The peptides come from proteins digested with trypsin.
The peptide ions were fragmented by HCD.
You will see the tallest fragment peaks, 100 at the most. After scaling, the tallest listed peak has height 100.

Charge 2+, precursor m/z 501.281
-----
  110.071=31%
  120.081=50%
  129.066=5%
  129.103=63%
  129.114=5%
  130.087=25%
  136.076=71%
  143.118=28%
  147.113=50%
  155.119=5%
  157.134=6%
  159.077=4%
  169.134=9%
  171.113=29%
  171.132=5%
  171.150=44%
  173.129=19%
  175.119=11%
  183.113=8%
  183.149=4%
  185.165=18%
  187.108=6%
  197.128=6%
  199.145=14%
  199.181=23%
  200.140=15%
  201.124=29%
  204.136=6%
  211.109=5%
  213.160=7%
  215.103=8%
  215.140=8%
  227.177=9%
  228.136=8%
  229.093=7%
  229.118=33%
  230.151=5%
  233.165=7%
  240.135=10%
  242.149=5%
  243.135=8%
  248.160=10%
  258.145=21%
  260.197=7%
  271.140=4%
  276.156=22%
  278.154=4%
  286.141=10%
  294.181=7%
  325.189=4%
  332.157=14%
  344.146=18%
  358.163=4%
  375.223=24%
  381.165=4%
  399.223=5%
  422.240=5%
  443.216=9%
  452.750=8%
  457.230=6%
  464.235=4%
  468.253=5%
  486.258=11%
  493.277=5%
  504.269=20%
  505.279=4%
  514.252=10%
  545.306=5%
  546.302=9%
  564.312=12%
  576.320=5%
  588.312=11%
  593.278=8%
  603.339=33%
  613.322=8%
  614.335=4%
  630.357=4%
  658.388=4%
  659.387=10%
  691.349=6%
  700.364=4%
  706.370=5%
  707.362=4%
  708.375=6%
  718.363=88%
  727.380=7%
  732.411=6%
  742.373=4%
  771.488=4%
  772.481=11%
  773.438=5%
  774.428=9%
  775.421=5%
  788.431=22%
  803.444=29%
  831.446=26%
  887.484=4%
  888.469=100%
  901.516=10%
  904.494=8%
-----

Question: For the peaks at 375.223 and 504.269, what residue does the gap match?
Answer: The difference is 129.046, which corresponds to glutamate (E), residue mass 129.043.

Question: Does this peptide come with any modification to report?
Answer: No modification to report.

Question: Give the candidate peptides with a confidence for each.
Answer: LGIDVEVEK - 0.99

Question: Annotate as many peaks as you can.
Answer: 888.469 is y8; 718.363 is y6; 129.103 is y1-H2O; 147.113 is y1; 603.339 is y5; 171.113 is b2; 143.118 is a2; 831.446 is y7; 130.087 is y1-NH3; 375.223 is y3; 276.156 is y2; 258.145 is y2-H2O; 504.269 is y4; 344.146 is DVE internal; 486.258 is y4-H2O; 286.141 is GID internal; 443.216 is DVEV internal; 457.230 is IDVE internal; 399.223 is b4; 358.163 is EVE internal

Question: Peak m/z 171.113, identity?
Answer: The peak at m/z 171.113 is the ion b2, which here means the first 2 residues (LG), charge 1+.

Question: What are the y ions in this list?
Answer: y1, y2, y3, y4, y5, y6, y7 and y8.